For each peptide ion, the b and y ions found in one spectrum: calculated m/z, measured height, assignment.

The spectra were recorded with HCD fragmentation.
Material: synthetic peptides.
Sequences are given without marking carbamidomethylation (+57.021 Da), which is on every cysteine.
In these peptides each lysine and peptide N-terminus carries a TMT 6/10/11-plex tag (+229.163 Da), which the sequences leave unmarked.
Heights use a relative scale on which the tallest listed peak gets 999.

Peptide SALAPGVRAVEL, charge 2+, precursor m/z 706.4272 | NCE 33
  (572.361,999) [b4]
  (640.880,789) [b11++]
  (501.323,559) [b3]
  (388.239,420) [b2]
  (840.494,400) [y8]
  (491.306,380) [b8++]
  (317.202,360) [b1]
  (911.531,210) [y9]
  (576.359,160) [b10++]
  (1024.615,120) [y10]
  (1095.652,120) [y11]
  (526.824,100) [b9++]
  (726.435,100) [b6]
  (825.503,70) [b7]
  (587.351,40) [y5]
  (261.145,30) [y2]
  (743.441,30) [y7]
  (132.102,20) [y1]
  (669.413,10) [b5]
  (686.420,10) [y6]

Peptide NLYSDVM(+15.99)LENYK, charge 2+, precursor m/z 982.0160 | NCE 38
  (344.213,999) [b1]
  (822.419,769) [b5]
  (457.297,599) [b2]
  (376.276,529) [y1]
  (620.361,380) [b3]
  (653.382,350) [y3]
  (539.339,290) [y2]
  (921.488,220) [b6]
  (707.393,170) [b4]
  (782.425,160) [y4]
  (895.509,160) [y5]
  (1068.523,30) [b7]
  (1141.612,20) [y7]
  (1181.607,20) [b8]
  (1343.671,10) [y9]

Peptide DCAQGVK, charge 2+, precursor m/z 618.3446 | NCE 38
  (376.276,999) [y1]
  (532.366,589) [y3]
  (345.197,529) [b1]
  (860.413,519) [b6]
  (891.492,460) [y6]
  (576.265,440) [b3]
  (731.461,310) [y5]
  (704.323,300) [b4]
  (475.344,270) [y2]
  (660.424,220) [y4]
  (505.228,210) [b2]

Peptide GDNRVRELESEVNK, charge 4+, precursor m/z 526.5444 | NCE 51
  (402.219,999) [b2]
  (490.319,559) [y2]
  (376.276,450) [y1]
  (287.192,150) [b1]
  (589.387,120) [y3]
  (336.685,100) [b4++]
  (516.262,50) [b3]
  (352.863,40) [b7+++]
  (464.270,40) [b6++]
  (528.791,40) [b7++]
  (649.854,40) [b9++]
  (309.849,30) [b6+++]
  (433.572,30) [b9+++]
  (386.219,20) [b5++]
  (462.583,20) [b10+++]
  (672.363,20) [b4]
  (693.370,20) [b10++]
  (805.462,20) [y5]
  (390.558,10) [b8+++]
  (505.597,10) [b11+++]
  (567.986,10) [y12+++]
  (585.333,10) [b8++]
  (606.329,10) [y13+++]
  (718.430,10) [y4]
  (757.892,10) [b11++]
  (771.431,10) [b5]

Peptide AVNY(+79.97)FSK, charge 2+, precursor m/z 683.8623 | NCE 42
  (301.207,999) [b1]
  (376.276,789) [y1]
  (400.276,460) [b2]
  (514.319,450) [b3]
  (463.308,340) [y2]
  (610.376,290) [y3]
  (757.348,190) [b4]
  (967.449,110) [y5]
  (853.406,100) [y4]
  (1066.517,80) [y6]
  (904.417,60) [b5]